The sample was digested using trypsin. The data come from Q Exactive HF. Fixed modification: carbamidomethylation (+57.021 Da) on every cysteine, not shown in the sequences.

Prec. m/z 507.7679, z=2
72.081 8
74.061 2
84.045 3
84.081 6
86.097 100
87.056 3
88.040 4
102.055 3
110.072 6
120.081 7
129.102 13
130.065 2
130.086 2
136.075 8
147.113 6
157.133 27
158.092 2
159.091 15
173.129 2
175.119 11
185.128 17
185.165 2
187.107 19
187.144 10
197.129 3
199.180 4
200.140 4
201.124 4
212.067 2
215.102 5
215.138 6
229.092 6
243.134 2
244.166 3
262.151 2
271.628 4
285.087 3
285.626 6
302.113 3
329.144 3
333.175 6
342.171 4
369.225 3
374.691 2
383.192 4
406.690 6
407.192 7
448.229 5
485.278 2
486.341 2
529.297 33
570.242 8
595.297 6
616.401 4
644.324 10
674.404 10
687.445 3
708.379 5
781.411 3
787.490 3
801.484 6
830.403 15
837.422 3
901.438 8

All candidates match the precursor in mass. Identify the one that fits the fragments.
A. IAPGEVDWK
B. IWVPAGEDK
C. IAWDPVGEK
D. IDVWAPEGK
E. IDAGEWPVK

Option C.

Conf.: 99%
Marked peaks:
147.113,y1
333.175,y3
529.297,y5
644.324,y6
830.403,y7
901.438,y8
185.128,b2
129.102,y1-H2O
130.086,y1-NH3
407.192,y7-NH3++
157.133,a2
197.129,int PV
302.113,int WD
383.192,int PVGE
72.081,Imm-V
84.045,Imm-E-H2O
84.081,Imm-K-NH3
86.097,Imm-L/I
88.040,Imm-D
102.055,Imm-E
159.091,Imm-W